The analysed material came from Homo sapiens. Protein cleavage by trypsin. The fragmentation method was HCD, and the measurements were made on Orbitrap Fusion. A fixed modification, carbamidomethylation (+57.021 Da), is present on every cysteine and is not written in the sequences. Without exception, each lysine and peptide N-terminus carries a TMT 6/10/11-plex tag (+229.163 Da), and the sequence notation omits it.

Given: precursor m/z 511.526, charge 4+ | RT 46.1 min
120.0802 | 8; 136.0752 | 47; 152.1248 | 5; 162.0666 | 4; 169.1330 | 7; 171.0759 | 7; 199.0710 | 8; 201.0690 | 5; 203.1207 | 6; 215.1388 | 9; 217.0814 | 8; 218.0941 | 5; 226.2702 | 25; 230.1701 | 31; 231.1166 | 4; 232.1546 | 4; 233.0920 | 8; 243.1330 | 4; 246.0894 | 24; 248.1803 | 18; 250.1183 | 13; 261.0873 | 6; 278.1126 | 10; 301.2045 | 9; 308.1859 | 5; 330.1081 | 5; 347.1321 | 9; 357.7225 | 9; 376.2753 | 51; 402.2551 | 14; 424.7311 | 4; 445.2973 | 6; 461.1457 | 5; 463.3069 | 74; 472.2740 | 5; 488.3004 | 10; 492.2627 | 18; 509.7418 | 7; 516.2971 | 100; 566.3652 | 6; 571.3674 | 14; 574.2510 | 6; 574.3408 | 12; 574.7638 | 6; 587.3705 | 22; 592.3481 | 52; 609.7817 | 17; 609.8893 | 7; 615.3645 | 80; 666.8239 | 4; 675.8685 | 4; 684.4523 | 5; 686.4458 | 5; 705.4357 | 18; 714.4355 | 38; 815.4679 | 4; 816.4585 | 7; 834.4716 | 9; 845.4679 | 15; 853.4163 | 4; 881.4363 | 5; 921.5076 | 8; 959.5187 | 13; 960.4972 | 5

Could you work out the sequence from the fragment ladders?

The neutral mass calculated from the precursor m/z 511.526 and charge 4+ is 2042.075 Da.

y ions, from the C-terminus, starting at water plus a proton (19.018):
y1 376.2753: +357.2575 = K(+229.16)
y2 463.3069: +87.0316 = S
y3 592.3481: +129.0412 = E
y4 705.4357: +113.0876 = L/I
y5 834.4716: +129.0359 = E
y6 921.5076: +87.0360 = S
Delta (MH+ - last y): 1121.57 = residues not identified by this step

b-ion ladder, read starting at the N-terminus, from a single proton (1.007):
b1 301.2045: +300.1972 = A with the terminal +229.16
b2 402.2551: +101.0506 = T
b3 516.2971: +114.0420 = N
b4 615.3645: +99.0674 = V
b5 714.4355: +99.0710 = V
b6 845.4679: +131.0324 = M
b7 959.5187: +114.0508 = N

Joining the ladders at b 959.5187 and y 921.5076: 163.06 = Y

The match is ATNVVMNYSEIESK (calculated mass 2042.076 Da). The steps do not tell L from I, so the letters chosen there are not shown by the ladders.

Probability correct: 99%
Fragment annotation:
mz,ion
136.08,imm(Y)
199.07,int. SE-H2O
203.12,int. VM-CO
215.14,int. EI-CO
217.08,int. SE
218.09,int. MN-CO
230.17,whole tag
231.12,int. VM
232.15,y2++
243.13,int. EI
246.09,int. MN
250.12,int. NY-CO
278.11,int. NY
301.20,b1
376.28,y1
402.26,b2
445.30,y2-H2O
463.31,y2
488.30,a3
516.30,b3
574.34,y3-H2O
587.37,a4
592.35,y3
615.36,b4
705.44,y4
714.44,b5
816.46,y5-H2O
834.47,y5
845.47,b6
921.51,y6
959.52,b7